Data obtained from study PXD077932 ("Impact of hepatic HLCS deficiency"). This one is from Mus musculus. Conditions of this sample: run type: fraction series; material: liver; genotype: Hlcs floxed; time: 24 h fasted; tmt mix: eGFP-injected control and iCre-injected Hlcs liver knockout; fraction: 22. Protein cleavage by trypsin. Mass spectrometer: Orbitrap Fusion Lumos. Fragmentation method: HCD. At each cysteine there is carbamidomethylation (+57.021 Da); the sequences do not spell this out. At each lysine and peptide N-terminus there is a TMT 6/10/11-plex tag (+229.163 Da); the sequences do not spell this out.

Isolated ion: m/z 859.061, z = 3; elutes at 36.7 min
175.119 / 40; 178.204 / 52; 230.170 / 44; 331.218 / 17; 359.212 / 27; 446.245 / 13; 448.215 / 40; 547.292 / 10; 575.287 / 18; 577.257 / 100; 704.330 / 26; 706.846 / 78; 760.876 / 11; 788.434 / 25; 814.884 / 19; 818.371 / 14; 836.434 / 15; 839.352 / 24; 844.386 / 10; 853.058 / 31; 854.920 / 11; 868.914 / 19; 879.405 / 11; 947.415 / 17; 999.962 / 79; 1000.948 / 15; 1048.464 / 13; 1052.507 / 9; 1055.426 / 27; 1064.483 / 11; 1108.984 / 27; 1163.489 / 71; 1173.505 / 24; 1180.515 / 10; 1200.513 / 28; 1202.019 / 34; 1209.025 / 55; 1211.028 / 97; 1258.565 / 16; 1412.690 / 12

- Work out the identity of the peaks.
  - 175.119: y1
- 448.215: y4
- 577.257: y5
- 839.352: y7
- 1055.426: y9
- 1412.690: y10
- 706.846: y10++
- 814.884: y12++
- 879.405: y13++
- 1000.948: y15++
- 1108.984: y17++
- 359.212: b1
- 446.245: b2
- 575.287: b3
- 704.330: b4
- 818.371: b5
- 947.415: b6
- 1048.464: b7
- 1163.489: b8
- 760.876: b9++
- 868.914: b11++
- 999.962: b13++
- 1064.483: b14++
- 331.218: a1
- 547.292: a3
- 853.058: precursor-H2O+++
- 230.170: whole tag

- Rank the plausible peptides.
  ESEENETDKSEFDEGSER, 0.99

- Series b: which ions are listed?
  b1, b2, b3, b4, b5, b6, b7, b8, b9, b11, b13 and b14.

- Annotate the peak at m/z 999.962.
  The peak at m/z 999.962 is the ion b13++, which here means the first 13 residues (ESEENETDKSEFD), charge 2+.

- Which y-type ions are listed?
  y1, y4, y5, y7, y9, y10, y12, y13, y15 and y17.